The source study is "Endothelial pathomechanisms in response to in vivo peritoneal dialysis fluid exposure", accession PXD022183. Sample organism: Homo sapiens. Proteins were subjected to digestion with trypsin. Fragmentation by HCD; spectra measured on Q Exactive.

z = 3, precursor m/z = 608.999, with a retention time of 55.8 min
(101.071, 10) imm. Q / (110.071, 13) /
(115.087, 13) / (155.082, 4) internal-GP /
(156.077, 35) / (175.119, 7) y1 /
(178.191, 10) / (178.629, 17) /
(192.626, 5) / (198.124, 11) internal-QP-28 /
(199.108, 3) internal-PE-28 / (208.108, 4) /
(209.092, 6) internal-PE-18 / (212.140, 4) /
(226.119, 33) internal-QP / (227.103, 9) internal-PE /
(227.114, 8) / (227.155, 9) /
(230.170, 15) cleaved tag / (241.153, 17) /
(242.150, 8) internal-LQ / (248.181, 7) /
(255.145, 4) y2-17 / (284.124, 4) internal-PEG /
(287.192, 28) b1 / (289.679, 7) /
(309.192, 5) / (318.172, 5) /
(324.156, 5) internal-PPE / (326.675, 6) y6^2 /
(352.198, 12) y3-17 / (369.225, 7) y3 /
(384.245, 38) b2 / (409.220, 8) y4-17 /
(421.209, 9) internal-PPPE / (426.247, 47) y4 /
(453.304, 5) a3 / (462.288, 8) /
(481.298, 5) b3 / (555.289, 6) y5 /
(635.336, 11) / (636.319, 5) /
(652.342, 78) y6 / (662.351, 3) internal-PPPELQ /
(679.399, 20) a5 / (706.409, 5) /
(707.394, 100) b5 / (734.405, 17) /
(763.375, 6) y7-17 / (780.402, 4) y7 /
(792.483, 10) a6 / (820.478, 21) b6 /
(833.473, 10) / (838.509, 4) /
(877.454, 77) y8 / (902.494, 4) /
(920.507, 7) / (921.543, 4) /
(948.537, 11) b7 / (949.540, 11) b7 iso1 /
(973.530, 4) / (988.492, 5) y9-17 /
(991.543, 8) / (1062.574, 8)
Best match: [TMT6plex]-GPPPELQPQPEGPPR [secure, 99%]
Calculated mass: 1823.9733 Da; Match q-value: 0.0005; From protein: Laminin subunit alpha-5 (LAMA5, O15230); Organism: Homo sapiens; Observed mass: 1823.975 Da